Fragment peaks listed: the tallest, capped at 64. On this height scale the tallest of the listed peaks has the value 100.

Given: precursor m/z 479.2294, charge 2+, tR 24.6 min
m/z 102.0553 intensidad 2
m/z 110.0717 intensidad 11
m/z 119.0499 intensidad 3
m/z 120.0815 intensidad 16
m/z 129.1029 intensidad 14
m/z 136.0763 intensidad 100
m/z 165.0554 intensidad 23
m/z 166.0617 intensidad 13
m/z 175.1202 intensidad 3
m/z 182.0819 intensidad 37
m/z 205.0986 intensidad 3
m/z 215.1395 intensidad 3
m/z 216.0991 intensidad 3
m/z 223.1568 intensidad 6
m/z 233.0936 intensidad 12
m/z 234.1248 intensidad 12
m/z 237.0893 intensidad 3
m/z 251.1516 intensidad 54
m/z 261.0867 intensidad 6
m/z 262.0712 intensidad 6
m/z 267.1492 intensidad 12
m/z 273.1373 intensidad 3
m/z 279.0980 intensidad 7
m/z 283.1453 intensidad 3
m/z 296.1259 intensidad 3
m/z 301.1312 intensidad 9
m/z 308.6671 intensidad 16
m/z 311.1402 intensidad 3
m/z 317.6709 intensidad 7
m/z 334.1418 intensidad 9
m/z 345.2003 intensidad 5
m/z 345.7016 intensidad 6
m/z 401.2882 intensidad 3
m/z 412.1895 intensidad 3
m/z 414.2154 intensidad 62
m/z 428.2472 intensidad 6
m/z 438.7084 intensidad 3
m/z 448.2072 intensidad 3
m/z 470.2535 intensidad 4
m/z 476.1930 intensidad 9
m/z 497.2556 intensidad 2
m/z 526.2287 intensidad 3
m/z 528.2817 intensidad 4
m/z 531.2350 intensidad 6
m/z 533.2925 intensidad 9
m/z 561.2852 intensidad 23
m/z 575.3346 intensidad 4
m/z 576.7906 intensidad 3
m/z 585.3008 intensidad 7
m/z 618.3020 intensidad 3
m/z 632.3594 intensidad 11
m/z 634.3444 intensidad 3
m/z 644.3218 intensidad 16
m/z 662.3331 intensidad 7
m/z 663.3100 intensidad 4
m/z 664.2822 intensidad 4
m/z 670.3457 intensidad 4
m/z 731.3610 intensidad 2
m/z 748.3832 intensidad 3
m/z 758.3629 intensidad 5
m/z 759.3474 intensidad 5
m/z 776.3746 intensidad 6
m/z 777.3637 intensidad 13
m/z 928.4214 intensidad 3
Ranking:
1. IHYFTNY, 0.95
Mods: none; Chemical formula: C47H60N10O12; Precursor mass error: +5.2 ppm; Explained intensity: 61%; Cleavages seen: 5 of 6; Precursor neutral mass: 956.444 Da; Cleavage: one end was not made by the enzyme; Order not fixed by the main ion series: I1-H2
Annotation: imm(H) at 110.0717 | imm(F) at 120.0815 | imm(Y) at 136.0763 | y1+ at 182.0819 | int. TN at 216.0991 | a2+ at 223.1568 | b2+ at 251.1516 | int. HY-CO at 273.1373 | y2-NH3+ at 279.0980 | int. YF-CO at 283.1453 | y2+ at 296.1259 | int. HY at 301.1312 | int. YF at 311.1402 | int. YFT at 412.1895 | b3+ at 414.2154 | y4-H2O+ at 526.2287 | a4+ at 533.2925 | b4+ at 561.2852 | b5-H2O+ at 644.3218 | b5+ at 662.3331 | a6+ at 748.3832 | b6-H2O+ at 758.3629 | b6-NH3+ at 759.3474 | b6+ at 776.3746

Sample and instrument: The sample is from Desulfofundulus sp. TPOSR. Cell pellets sonicated in Tris-HCl, reduced (DTT), denatured (urea), alkylated (acrylamide), protein aggregation capture on magnetic beads, trypsin digestion, C8 cleanup; nanoLC C18 50 min gradient, Orbitrap Exploris 480 MS/MS, label-free quantification. Sample conditions: strain: TPOSR (DSM 110707); genome: GCF_011393055.1; material: cells; treatment: methanol (20 mM) as electron donor; time: mid-exponential phase. Proteolysis: trypsin. Spectra were recorded on Orbitrap Exploris 480 using HCD fragmentation.